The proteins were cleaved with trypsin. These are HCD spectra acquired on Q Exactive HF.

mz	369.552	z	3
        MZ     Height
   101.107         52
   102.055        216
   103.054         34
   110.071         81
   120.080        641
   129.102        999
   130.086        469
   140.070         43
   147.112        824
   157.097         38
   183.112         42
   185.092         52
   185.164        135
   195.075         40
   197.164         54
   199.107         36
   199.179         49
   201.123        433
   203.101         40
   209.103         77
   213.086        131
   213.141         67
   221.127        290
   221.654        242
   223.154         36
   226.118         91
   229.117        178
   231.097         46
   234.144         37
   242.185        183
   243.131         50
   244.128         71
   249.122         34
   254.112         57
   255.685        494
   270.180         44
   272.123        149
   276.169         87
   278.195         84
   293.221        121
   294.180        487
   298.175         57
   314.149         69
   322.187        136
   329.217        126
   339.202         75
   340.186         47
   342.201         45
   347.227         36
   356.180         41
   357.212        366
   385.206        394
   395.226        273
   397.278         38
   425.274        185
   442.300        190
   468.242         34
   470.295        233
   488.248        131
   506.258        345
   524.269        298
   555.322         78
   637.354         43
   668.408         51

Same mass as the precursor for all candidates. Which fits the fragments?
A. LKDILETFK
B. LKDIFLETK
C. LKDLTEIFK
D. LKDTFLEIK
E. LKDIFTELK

Answer: A
Counting the matched b and y ions gives 8 for A, 5 for B, 6 for C, 3 for D and 5 for E.

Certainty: 0.99
Matched peaks:
y1-H2O	129.102
y1	147.112
Imm-F	120.080
y2	294.180
y1-NH3	130.086
internal DI-CO	201.123
b3	357.212
y4-H2O	506.258
y4	524.269
internal TF-CO	221.127
y3	395.226
b4	470.295
Imm-E	102.055
a4	442.300
b2	242.185
internal DI	229.117
internal ET-H2O	213.086
a3	329.217
y2-H2O	276.169
b3-H2O	339.202
internal KD	244.128
Imm-K	101.107
internal LE	243.131
b3-NH3	340.186
internal ET	231.097
internal DIL	342.201
y5	637.354
internal ET-CO	203.101
internal TF	249.122